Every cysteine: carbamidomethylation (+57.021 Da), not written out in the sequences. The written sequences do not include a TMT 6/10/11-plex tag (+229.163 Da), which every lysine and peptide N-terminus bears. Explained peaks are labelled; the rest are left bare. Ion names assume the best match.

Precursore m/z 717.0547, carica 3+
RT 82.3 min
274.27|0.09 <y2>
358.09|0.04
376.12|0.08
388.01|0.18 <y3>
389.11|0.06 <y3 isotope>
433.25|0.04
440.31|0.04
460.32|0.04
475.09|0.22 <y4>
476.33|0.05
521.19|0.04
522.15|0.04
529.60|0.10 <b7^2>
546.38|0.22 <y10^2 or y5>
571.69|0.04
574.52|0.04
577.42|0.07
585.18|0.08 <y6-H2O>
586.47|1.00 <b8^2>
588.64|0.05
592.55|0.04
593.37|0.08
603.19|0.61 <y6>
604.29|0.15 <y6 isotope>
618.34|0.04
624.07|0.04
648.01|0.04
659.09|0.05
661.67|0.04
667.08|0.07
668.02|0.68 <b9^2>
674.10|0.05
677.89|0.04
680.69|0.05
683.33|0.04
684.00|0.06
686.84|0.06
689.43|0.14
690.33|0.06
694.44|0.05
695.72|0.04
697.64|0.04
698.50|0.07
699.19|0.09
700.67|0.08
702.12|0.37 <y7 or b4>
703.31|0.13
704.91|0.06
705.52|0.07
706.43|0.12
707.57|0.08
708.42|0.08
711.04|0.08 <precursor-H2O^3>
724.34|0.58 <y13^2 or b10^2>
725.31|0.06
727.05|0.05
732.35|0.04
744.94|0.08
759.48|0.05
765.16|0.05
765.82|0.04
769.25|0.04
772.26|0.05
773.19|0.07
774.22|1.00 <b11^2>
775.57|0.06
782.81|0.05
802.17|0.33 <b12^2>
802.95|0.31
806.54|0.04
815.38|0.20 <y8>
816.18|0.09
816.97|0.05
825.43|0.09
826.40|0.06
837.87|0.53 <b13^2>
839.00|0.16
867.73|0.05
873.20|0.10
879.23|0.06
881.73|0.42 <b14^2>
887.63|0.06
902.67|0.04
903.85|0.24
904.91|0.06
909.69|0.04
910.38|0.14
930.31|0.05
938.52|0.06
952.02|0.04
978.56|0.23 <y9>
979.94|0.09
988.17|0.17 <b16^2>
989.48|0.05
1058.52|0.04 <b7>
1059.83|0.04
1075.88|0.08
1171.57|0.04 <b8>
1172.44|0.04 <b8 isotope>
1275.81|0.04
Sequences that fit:
1. ETLENQNLYLVGASNVR	high
Mods: only the fixed ones | Calculated monoisotopic mass: 2148.1378 Da | Intensity explained: 59% | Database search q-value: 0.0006 | Precursor neutral mass: 2148.142 Da

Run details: The study's record names Homo sapiens and Mus musculus. The study asks how loss or mutation of the proteasome shuttle UBQLN2, linked to familial ALS/FTD, changes the proteome of mouse neural tissue. This dataset is one TMT10-plex of hippocampus from Ubqln2 knockout and wild-type littermate male mice. It was split into 12 high-pH reversed-phase fractions, each analysed by SPS-MS3. Urea lysis, reduction/alkylation, methanol-chloroform precipitation, LysC/trypsin digestion, TMT10-plex labelling, basic-pH reversed-phase fractionation (12 fractions), nanoLC C18 with SPS-MS3 on an Orbitrap Fusion. Sample details: material: hippocampus; tmt channels: Ubqln2 knockout and wild type littermates mixed; method: TMT10-plex SPS-MS3, Orbitrap Fusion; fraction: 2. Proteins were subjected to digestion with trypsin. Frag. method: CID. Low-resolution MS/MS; allow 0.5 m/z on fragment masses.